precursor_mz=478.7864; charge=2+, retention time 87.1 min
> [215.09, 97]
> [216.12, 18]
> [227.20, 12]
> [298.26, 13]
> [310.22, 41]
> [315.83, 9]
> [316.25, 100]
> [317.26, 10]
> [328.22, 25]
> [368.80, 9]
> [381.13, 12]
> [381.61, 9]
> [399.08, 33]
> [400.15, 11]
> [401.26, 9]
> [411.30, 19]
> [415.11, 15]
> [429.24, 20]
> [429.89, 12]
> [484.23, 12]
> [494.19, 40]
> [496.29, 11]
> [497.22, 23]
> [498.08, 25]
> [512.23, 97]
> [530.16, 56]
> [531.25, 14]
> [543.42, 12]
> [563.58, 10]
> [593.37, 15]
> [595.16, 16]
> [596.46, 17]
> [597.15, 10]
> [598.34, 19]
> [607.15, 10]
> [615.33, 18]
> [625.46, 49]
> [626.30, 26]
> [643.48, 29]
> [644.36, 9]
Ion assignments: 415.11 [y4] | 429.24 [b4] | 411.30 [b4-H2O] | 298.26 [b3-H2O or y3-H2O] | 316.25 [y3 or b3]
Putative peptide: VESLLVSPI
Conf.: 30%
Precursor neutral mass: 955.558 Da

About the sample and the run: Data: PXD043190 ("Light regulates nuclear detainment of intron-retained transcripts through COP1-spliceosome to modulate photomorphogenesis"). Sample source (organism): Arabidopsis thaliana. Conditions of this sample: genotype: DCS6 overexpression (YFP tag); treatment: immunoprecipitation bait DCS6 (YFP tag). Digestion: trypsin. For these measurements the instrument was Orbitrap Fusion and fragmentation was done by HCD. Expect fragment mass errors of up to 0.5 m/z.